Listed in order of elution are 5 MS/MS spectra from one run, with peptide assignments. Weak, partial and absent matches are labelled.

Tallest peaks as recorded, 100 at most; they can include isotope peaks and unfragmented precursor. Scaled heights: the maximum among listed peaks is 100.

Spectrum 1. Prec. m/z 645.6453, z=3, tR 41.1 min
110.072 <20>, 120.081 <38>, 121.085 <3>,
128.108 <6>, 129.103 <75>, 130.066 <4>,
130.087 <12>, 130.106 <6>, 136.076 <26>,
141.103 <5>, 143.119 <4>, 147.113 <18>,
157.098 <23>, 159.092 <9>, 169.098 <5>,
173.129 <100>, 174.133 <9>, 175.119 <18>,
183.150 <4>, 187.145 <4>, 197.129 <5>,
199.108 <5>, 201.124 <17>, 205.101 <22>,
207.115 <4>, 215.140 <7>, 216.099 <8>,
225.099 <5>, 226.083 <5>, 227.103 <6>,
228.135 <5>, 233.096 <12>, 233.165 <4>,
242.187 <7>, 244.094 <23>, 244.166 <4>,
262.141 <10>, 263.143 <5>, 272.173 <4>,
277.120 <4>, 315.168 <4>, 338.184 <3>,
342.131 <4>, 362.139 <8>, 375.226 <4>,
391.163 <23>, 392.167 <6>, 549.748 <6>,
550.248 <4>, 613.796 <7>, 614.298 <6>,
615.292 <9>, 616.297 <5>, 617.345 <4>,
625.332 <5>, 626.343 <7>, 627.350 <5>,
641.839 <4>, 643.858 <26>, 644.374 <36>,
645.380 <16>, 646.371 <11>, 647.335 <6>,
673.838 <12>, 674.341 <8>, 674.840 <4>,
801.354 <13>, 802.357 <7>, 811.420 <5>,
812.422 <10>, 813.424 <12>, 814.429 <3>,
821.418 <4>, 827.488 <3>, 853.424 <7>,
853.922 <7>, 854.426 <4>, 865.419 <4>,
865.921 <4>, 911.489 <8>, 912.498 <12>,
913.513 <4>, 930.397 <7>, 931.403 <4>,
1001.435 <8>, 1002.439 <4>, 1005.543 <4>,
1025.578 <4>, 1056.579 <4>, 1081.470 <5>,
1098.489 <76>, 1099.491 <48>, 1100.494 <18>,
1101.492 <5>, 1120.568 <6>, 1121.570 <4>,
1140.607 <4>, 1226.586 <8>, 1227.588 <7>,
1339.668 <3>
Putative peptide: TMEINPEN(deam)AIM(ox)EELRK
Conf.: 0.80
Annotated peaks: 129.103 is y1-H2O; 205.101 is a2; 147.113 is y1; 233.096 is b2; 673.838 is y11²⁺; 130.087 is y1-NH3; 674.341 is y11²⁺ iso1; 362.139 is b3; 1001.435 is b9; 930.397 is b8; 1120.568 is y9; 130.106 is y1-H2O iso1; 1056.579 is y9-CH4SO; 931.403 is b8 iso1; 1121.570 is y9 iso1; 821.418 is y6; 1002.439 is b9 iso1; 641.839 is y11-CH4SO²⁺; 1005.543 is y8; 674.840 is y11²⁺ iso2

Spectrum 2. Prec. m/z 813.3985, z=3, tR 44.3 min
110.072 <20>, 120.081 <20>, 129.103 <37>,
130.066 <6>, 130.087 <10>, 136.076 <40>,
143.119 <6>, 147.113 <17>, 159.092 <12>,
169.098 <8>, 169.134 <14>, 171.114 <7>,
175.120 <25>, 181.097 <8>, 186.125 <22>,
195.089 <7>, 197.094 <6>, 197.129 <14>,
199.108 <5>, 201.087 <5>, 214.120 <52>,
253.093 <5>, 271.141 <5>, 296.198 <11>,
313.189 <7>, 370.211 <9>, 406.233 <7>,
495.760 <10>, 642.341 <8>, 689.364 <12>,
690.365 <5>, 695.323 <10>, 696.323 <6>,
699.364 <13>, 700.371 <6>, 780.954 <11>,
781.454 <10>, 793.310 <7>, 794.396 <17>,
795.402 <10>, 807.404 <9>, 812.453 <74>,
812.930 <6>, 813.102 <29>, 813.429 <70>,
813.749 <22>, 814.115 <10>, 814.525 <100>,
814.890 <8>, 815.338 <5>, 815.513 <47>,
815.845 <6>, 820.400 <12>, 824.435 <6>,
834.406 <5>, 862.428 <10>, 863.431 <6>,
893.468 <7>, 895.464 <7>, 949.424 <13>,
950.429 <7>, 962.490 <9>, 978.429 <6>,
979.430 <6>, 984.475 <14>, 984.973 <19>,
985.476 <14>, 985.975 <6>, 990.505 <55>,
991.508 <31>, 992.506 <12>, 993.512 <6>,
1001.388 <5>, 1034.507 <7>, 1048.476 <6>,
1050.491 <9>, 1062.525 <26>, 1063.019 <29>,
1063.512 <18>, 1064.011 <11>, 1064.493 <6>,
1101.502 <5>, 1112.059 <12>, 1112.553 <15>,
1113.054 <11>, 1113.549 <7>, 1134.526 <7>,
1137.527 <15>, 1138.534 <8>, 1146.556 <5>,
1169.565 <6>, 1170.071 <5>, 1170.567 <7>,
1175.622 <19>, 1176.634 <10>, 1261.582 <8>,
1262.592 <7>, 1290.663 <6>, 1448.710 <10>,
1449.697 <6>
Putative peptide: RMPSAVGYQPTLSTEMGSLQER
Conf.: 0.99
Monoisotopic mass: 2437.1730 Da
Precursor error: +0.3 ppm
Cleavage: one end was not made by the enzyme
Annotated peaks: 136.076 is immonium Y; 175.120 is y1; 1137.527 is y10; 699.364 is b7; 689.364 is y6; 820.400 is y7; 1448.710 is y13; 862.428 is b8; 807.404 is p-H2O³⁺; 1050.491 is y9; 642.341 is b6; 1138.534 is y10 iso1; 700.371 is b7 iso1; 863.431 is b8 iso1; 690.365 is y6 iso1

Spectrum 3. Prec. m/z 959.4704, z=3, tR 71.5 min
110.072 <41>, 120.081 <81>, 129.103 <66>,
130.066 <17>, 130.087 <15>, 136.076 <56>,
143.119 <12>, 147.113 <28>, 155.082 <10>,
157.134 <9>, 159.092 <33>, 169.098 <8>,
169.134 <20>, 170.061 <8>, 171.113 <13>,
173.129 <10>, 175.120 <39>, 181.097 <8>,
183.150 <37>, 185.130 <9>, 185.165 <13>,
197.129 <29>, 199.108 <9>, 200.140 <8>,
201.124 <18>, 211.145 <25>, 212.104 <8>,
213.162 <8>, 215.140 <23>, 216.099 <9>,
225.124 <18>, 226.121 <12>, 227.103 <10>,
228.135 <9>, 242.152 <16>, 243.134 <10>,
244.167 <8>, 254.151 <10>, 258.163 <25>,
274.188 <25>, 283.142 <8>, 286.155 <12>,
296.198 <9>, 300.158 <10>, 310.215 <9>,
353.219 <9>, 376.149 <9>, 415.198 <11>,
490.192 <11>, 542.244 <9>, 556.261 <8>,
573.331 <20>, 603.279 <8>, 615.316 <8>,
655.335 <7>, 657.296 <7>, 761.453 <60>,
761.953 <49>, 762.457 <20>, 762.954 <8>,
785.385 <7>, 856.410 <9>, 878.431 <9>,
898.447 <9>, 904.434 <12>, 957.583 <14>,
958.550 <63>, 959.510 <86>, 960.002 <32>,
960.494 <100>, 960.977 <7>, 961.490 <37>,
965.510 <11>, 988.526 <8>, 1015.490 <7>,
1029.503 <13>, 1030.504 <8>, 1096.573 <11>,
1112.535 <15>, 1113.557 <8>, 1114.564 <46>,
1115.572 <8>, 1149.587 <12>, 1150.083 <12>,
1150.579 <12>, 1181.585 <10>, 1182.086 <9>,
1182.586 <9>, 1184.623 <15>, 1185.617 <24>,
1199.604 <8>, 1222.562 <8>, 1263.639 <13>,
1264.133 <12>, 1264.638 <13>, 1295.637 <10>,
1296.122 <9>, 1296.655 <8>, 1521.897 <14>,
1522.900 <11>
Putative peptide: WVEVGNSGMFRPEMLLPM(ox)GLPEDVR isolated at M+1
Conf.: 0.75
Annotated peaks: 120.081 is immonium F; 175.120 is y1; 159.092 is immonium W; 258.163 is a2; 274.188 is y2; 1263.639 is y23-CH4SO²⁺; 1264.638 is y23-CH4SO²⁺ iso2; 1029.503 is y9; 1264.133 is y23-CH4SO²⁺ iso1; 286.155 is b2; 965.510 is y9-CH4SO; 415.198 is b3; 1295.637 is y23²⁺; 1181.585 is y21²⁺; 1182.086 is y21²⁺ iso1; 1182.586 is y21²⁺ iso2; 1030.504 is y9 iso1; 615.316 is y5; 1015.490 is y17-NH3²⁺

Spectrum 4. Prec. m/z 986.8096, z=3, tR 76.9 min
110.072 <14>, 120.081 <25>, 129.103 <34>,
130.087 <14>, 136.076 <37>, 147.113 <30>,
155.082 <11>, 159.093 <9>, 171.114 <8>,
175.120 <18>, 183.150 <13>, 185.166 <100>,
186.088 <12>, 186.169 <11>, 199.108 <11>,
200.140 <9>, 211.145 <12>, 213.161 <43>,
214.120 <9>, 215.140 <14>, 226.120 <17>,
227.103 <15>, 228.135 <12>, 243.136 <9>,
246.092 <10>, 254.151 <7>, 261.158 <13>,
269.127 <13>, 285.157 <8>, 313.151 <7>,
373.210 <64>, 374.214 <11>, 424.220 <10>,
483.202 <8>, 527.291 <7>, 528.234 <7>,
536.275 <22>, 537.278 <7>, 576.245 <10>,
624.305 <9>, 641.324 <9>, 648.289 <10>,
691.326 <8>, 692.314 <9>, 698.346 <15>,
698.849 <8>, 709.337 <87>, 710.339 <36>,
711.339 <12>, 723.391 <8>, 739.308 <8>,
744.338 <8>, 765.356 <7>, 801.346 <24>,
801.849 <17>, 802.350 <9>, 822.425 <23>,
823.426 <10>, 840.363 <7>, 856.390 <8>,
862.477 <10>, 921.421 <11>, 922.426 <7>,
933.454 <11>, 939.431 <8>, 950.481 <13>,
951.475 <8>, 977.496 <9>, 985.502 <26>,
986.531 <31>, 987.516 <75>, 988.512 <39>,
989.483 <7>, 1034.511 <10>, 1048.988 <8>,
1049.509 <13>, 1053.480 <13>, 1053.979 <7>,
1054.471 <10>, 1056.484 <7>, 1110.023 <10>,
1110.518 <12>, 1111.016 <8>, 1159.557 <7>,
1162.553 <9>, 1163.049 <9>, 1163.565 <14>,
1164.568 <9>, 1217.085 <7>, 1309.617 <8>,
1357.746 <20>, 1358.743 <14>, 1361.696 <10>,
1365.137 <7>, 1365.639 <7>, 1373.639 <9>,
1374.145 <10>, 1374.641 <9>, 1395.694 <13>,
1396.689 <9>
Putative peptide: VIENANVIMATYEDPLLGDVQVYPEK and a calcium ion in place of two protons (+37.947 Da), position not fixed by the fragments
Conf.: 0.90
Annotated peaks: 185.166 is a2; 373.210 is y3; 213.161 is b2; 136.076 is immonium Y; 129.103 is y1-H2O; 147.113 is y1; 536.275 is y4; 1357.746 is y12; 130.087 is y1-NH3; 1358.743 is y12 iso1; 1053.480 is y18²⁺; 1110.518 is y19²⁺ iso1; 374.214 is y3 iso1; 186.169 is a2 iso1; 862.477 is y7; 1374.145 is y24²⁺ iso1; 1034.511 is y9; 1110.023 is y19²⁺; 1374.641 is y24²⁺ iso2; 1373.639 is y24²⁺; 977.496 is y8; 641.324 is b6; 624.305 is b6-NH3; 1111.016 is y19²⁺ iso2; 285.157 is internal-ANV; 1053.979 is y18²⁺ iso1; 537.278 is y4 iso1; 1159.557 is y20²⁺

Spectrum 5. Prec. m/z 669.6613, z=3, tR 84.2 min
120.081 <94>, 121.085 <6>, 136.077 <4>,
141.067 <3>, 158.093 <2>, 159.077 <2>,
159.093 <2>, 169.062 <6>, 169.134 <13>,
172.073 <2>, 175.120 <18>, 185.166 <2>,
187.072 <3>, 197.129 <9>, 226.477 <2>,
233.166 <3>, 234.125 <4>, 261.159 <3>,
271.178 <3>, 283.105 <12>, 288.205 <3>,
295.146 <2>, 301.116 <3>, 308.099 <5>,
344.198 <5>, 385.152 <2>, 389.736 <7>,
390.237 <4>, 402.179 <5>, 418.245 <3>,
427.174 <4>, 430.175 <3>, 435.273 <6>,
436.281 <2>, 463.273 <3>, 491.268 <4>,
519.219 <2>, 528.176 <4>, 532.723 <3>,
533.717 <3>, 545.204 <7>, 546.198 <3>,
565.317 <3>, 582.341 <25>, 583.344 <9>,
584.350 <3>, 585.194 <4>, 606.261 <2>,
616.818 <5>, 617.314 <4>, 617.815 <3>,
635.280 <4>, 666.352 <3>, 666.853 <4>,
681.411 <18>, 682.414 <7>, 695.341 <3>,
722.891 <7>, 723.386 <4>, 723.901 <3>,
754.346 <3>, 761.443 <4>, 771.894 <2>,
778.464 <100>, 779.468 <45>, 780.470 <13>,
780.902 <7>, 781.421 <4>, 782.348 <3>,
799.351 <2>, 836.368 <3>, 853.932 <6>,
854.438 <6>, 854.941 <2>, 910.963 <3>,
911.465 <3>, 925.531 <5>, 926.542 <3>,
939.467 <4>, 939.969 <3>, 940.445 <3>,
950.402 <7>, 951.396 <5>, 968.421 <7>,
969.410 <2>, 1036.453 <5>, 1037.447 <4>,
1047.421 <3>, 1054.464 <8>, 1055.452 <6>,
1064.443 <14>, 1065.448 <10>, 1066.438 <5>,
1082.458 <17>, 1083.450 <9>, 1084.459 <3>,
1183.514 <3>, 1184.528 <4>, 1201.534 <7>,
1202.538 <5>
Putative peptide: not identified

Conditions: Proteolysis was carried out with trypsin. Fragmentation by HCD.